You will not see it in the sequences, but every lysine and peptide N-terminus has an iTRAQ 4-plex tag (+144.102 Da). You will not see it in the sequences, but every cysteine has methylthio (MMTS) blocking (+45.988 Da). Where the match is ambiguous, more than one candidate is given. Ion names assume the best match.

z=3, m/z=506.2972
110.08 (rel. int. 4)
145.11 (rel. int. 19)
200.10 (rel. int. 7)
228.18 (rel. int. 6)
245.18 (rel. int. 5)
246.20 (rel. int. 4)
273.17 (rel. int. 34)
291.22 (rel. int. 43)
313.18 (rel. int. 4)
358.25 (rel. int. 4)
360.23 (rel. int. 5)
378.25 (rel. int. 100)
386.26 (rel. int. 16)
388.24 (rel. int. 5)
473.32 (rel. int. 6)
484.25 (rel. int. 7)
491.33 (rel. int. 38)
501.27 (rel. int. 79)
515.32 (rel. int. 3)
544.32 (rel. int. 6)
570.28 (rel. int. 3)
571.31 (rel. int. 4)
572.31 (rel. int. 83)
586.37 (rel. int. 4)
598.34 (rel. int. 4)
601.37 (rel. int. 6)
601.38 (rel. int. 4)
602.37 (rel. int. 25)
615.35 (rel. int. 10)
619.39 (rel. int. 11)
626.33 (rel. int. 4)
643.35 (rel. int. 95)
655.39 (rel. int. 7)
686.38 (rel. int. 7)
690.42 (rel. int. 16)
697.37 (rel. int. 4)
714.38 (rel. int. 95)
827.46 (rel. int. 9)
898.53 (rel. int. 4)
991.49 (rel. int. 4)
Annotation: int AQ 200.10; a1 245.18; b1 273.17; y1 291.22; a2 358.25; y2-H2O 360.23; y2 378.25; b2 386.26; y3-H2O 473.32; b3-NH3 484.25; y3 491.33; b3 501.27; a4 544.32; b4 572.31; y4-H2O 601.38; y4-NH3 602.37; a5 615.35; y4 619.39; b5-NH3 626.33; b5 643.35; y5 690.42; b6-NH3 697.37; b6 714.38; b7 827.46
Sequences that fit: {"QIDAAAIAQLSK": 0.99}
PTMs: only the fixed ones
Theoretical neutral mass: 1515.8864 Da
Mass error: -11.0 ppm
Intensity explained: 89%
Cleavages seen: 11 of 11
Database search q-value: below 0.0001
Residues the ladder does not order: none

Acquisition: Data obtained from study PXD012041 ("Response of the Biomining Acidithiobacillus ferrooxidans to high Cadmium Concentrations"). The sample originates from Acidithiobacillus ferrooxidans ATCC 53993. The protein sample was treated with trypsin for digestion. For these measurements the instrument was TripleTOF 5600.